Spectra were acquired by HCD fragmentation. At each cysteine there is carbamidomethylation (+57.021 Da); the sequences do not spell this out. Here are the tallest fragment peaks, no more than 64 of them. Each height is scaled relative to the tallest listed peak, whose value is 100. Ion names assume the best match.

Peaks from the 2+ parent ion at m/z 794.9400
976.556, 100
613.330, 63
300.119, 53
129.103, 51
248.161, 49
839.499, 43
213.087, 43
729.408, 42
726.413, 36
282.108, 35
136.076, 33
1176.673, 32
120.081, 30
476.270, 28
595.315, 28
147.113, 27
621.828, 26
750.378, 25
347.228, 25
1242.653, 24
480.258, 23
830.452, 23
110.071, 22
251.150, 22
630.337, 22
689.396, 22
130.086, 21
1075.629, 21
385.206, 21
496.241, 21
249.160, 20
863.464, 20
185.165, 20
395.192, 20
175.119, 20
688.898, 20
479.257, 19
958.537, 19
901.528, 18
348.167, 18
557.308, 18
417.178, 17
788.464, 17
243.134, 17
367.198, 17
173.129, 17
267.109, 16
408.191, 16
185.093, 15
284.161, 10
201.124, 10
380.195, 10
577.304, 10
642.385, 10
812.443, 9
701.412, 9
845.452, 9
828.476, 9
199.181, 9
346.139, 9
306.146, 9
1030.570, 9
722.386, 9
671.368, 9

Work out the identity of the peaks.
y1 +K at 147.113, y2 +T at 248.161, y3 +V at 347.228, y4 +E at 476.270, y6 +IH at 726.413, y7 +L at 839.499, y9 +VH at 1075.629, y10 +T at 1176.673, y12++ +SL at 688.898, b2 +PD at 213.087, b3 +S at 300.119, b7 at 750.378, b8 +L at 863.464, b9 +I at 976.556, b10++ +H at 557.308, b11 +E at 1242.653, b11++ at 621.828, b12++ +V at 671.368, y1-H2O at 129.103, y1-NH3 at 130.086, b3-H2O at 282.108, b4-H2O at 395.192, b5-H2O at 496.241, b6-H2O at 595.315, b8-H2O at 845.452, b9-H2O at 958.537, a2 at 185.093, a7 at 722.386, SL-CO internal at 173.129, SL internal at 201.124, HL internal at 251.150, HE internal at 267.109, IHE internal at 380.195, H immonium at 110.071, y12++ 13C at 689.396

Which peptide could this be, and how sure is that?
PDSLTVHLIHEVTK, probability 0.99

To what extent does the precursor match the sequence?
m/z (calc) = 794.9383; error = +2.1 ppm.

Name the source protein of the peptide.
Neutral alpha-glucosidase AB (GANAB, Q14697), residues 71 to 84.

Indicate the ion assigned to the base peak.
m/z 976.556 is assigned as b9, that is, the first 9 residues (PDSLTVHLI), charge 1+.

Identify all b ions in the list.
b2, b3, b7, b8, b9, b10, b11 and b12.